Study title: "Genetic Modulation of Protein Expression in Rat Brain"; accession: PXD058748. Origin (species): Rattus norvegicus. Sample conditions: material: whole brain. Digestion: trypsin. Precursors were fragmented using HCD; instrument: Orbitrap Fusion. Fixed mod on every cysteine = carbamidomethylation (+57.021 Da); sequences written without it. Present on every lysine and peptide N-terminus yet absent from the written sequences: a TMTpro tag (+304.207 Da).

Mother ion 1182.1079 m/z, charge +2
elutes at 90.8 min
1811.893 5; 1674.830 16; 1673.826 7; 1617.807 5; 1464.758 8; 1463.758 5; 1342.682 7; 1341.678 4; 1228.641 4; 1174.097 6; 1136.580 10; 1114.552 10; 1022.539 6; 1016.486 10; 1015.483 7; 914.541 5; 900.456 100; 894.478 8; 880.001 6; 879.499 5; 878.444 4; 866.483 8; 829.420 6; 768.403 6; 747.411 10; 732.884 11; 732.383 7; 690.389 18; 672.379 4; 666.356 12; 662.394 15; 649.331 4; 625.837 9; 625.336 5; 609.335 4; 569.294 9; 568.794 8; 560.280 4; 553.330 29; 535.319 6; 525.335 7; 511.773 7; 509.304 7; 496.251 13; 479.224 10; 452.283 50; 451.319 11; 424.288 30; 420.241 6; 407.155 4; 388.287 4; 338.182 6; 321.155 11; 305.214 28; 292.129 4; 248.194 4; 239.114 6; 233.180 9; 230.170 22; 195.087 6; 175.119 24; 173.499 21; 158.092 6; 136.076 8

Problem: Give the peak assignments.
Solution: Y immonium at 136.076 | y1-NH3 at 158.092 | y1 at 175.119 | int(HG) at 195.087 | int(TH) at 239.114 | int(AYG) at 292.129 | intact tag at 305.214 | y2-NH3 at 321.155 | y2 at 338.182 | int(DAYG) at 407.155 | a1 at 424.288 | b1 at 452.283 | y4-NH3 at 479.224 | y4 at 496.251 | a2 at 525.335 | b2-H2O at 535.319 | b2 at 553.330 | y5 at 609.335 | y6-NH3 at 649.331 | a3 at 662.394 | y6 at 666.356 | b3-H2O at 672.379 | b3 at 690.389 | b10++ at 732.383 | b10++ M+1 at 732.884 | b4 at 747.411 | y7 at 829.420 | a5 at 866.483 | b5 at 894.478 | y8 at 900.456 | y9 at 1015.483 | b6 at 1022.539 | y10 at 1114.552 | b7 at 1136.580 | y12 at 1341.678 | y12 M+1 at 1342.682 | b10 at 1463.758 | b10 M+1 at 1464.758 | y15 at 1673.826

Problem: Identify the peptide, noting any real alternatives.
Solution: FTHGFQNIVDAYGIGTYR
How sure: very strong

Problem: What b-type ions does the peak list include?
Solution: b1, b2, b3, b4, b5, b6, b7 and b10.

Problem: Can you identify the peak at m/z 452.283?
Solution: Ion b1 is the peak at m/z 452.283: the first residue (F), charge 1+.

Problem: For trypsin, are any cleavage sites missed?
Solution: Count: 0.